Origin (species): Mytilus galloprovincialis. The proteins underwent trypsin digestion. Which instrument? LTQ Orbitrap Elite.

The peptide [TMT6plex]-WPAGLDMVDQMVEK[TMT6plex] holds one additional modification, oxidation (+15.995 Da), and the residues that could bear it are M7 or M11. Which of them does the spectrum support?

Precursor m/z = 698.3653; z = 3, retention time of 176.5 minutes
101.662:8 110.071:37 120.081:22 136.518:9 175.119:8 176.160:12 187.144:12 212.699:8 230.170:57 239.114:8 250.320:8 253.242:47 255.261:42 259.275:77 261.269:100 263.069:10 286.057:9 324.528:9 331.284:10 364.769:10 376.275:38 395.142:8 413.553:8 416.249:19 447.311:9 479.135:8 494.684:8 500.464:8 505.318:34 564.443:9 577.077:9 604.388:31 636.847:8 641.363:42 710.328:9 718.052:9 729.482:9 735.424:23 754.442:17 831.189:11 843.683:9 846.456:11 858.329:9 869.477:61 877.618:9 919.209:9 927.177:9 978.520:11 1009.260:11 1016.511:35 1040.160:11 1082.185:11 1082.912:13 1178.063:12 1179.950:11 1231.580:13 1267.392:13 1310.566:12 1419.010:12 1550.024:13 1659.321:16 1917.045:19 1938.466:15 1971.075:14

Assigned site M7: [TMT6plex]-WPAGLDM[Oxidation]VDQMVEK[TMT6plex]. The observation of y4 at 735.424, y6 at 978.520 and b7 at 1016.511 is consistent with M7 and inconsistent with M11.

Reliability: 99%
Peak identities: 230.17 is whole tag; 376.28 is y1; 416.25 is b1; 505.32 is y2; 604.39 is y3; 641.36 is b4; 735.42 is y4; 754.44 is b5; 846.46 is y5-17; 869.48 is b6; 978.52 is y6; 1016.51 is b7